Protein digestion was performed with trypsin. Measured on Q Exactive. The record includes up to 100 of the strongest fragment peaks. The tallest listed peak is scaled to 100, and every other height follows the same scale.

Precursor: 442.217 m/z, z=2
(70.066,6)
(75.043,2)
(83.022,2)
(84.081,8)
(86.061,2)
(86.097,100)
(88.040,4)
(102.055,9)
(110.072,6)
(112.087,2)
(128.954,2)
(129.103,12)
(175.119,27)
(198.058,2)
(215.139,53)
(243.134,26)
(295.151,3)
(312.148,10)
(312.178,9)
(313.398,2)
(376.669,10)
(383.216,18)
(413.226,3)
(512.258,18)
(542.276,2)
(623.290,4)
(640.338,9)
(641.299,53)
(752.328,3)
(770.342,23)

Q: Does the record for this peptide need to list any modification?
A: The answer is no.

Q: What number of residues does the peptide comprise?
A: 7 amino acid residues.

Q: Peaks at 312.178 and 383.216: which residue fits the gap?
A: A residue mass of 71.037, that of alanine (A), matches the observed gap of 71.038.

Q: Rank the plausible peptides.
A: {"LEEEAHR": "99%"}

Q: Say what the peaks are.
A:
175.119,y1+
312.178,y2+
383.216,y3+
512.258,y4+
641.299,y5+
770.342,y6+
243.134,b2+
295.151,y2-NH3+
623.290,y5-H2O+
312.148,y5-H2O++
752.328,y6-H2O+
376.669,y6-H2O++
215.139,a2+
86.097,immonium L/I
102.055,immonium E
110.072,immonium H
112.087,immonium R-NH3

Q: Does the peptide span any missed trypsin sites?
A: No missed cleavages.

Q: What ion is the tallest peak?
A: Ion immonium L/I is the peak at m/z 86.097: the immonium ion of leucine or isoleucine.

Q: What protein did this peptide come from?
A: Eukaryotic translation initiation factor 3 subunit A (RPG1, P38249), residues 645 to 651.

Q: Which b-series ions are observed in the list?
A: b2.